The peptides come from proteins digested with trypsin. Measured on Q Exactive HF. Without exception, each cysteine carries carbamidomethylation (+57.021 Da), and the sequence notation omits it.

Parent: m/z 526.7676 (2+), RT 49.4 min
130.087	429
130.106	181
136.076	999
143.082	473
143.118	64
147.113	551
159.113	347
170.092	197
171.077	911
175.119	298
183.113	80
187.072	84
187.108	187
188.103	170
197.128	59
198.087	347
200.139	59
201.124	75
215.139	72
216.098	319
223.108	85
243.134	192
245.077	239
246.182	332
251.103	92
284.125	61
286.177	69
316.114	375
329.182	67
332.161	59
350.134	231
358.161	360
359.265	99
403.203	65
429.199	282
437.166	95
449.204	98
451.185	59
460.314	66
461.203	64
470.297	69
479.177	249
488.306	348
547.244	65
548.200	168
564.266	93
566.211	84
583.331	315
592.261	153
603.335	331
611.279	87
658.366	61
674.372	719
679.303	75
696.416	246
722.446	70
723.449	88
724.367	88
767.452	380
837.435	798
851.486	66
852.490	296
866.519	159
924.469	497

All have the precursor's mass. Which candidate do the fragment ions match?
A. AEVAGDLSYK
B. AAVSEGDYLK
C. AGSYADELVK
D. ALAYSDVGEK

Option: C; peptide: AGSYADELVK.

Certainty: high
Assigned peaks: {"y1-NH3": 130.087, "Imm-Y": 136.076, "y1": 147.113, "int AD": 187.072, "a3": 188.103, "b3-H2O": 198.087, "int EL-CO": 215.139, "b3": 216.098, "int SY-CO": 223.108, "int EL": 243.134, "int DE": 245.077, "y2": 246.182, "int SY": 251.103, "int ADE": 316.114, "int YAD": 350.134, "int DEL": 358.161, "y3": 359.265, "int ADEL": 429.199, "int SYAD": 437.166, "y4-H2O": 470.297, "int YADE": 479.177, "y4": 488.306, "y5": 603.335, "y6": 674.372, "y7": 837.435, "y8": 924.469}
Looks chimeric with: AKEYVSLLK, charge 2, m/z 525.81; its peaks: b2 200.139, b3 329.182, y4 460.314, y6 722.446, y7 851.486